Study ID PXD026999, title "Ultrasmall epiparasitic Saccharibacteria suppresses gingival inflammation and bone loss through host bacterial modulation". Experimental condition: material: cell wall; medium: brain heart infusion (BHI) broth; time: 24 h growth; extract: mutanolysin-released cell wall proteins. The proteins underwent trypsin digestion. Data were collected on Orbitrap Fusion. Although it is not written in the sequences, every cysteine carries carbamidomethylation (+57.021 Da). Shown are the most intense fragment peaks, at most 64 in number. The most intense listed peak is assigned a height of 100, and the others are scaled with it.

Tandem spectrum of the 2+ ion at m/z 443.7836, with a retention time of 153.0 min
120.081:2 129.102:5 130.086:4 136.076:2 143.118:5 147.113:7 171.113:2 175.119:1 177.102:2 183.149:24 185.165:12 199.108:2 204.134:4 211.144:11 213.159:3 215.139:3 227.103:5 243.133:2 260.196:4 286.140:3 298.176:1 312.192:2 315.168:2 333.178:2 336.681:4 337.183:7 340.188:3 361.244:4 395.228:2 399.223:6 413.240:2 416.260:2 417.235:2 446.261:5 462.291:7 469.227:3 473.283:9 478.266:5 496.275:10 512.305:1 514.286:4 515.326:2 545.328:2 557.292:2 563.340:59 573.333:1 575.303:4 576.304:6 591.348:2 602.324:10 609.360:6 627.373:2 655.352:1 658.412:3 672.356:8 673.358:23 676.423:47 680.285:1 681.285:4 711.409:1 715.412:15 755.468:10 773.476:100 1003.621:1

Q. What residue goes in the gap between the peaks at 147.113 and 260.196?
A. That is a gap of 113.083, so it matches leucine or isoleucine (L/I) (residue mass 113.084).

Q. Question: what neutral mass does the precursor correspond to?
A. 885.553 Da, found by subtracting 1.00728 from the m/z and multiplying the difference by 2.

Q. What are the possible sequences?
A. LPITTTIK (high)

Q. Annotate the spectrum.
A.
147.113  y1
260.196  y2
361.244  y3
462.291  y4
563.340  y5
676.423  y6
773.476  y7
211.144  b2
627.373  b6
129.102  y1-H2O
130.086  y1-NH3
545.328  y5-H2O
658.412  y6-H2O
755.468  y7-H2O
609.360  b6-H2O
183.149  a2
215.139  int(IT)
312.192  int(PIT)
413.240  int(PITT)
417.235  int(ITTT)
514.286  int(PITTT)

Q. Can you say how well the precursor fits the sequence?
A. Error -1.0 ppm vs. calculated m/z 443.7840.

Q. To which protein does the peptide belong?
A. Lysine--tRNA ligase (lysS, A0A2I1I1U7), residues 42 to 49 (other genes whose proteins hold it: 1).